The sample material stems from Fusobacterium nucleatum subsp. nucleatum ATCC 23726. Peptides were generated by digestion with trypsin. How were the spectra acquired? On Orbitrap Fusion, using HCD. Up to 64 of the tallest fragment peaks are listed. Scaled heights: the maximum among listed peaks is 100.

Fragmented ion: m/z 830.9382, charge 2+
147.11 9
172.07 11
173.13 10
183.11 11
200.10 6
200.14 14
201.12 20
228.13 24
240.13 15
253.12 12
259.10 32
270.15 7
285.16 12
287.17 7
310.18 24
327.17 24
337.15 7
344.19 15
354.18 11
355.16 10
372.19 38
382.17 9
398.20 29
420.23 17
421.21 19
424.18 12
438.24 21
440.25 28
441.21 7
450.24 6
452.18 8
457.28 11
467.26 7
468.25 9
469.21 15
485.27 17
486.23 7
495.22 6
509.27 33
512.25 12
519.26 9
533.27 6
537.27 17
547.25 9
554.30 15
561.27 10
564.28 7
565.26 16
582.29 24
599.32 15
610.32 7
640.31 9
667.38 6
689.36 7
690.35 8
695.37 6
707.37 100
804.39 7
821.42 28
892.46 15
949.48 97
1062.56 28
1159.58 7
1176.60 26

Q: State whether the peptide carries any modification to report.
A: No modifications to list.

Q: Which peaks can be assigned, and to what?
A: 147.11 is y1 | 172.07 is int GN | 173.13 is a2 | 183.11 is b2-H2O | 200.10 is int AQ | 200.14 is int NL-CO | 201.12 is b2 | 228.13 is int NL | 240.13 is b3-H2O | 259.10 is int SGN | 270.15 is int PTA | 285.16 is int GNL | 310.18 is y2 | 344.19 is a4 | 354.18 is b4-H2O | 355.16 is b4-NH3 | 372.19 is b4 | 398.20 is int PTAQ | 420.23 is y3-H2O | 421.21 is y3-NH3 | 438.24 is y3 | 457.28 is a5 | 467.26 is b5-H2O | 468.25 is b5-NH3 | 485.27 is b5 | 509.27 is y4 | 561.27 is int PTAQY | 582.29 is b6-NH3 | 599.32 is b6 | 610.32 is y5 | 689.36 is y6-H2O | 690.35 is y6-NH3 | 695.37 is b7-NH3 | 707.37 is y6 | 804.39 is y7-NH3 | 821.42 is y7 | 892.46 is y8 | 949.48 is y9 | 1062.56 is y10 | 1159.58 is y11-NH3 | 1176.60 is y11

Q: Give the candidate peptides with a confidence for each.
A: LSGNLNIGANPTAQYK - 99%

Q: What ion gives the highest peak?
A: m/z 707.37, ion y6, the last 6 residues (PTAQYK), charge 1+.